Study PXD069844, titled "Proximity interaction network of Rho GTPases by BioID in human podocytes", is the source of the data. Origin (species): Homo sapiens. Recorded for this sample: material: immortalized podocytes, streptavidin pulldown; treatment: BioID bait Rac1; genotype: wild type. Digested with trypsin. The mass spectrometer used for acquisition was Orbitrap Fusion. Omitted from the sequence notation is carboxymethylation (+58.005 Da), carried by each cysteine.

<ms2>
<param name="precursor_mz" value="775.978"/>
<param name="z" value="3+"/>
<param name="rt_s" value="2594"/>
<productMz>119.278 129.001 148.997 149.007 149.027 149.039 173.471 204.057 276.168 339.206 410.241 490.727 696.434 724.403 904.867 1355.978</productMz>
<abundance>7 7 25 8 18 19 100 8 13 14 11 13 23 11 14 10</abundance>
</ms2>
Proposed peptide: ATETDCNDKCSHNTEVGETR - tentative
Annotation:
- 904.87: y15²⁺
- 276.17: y2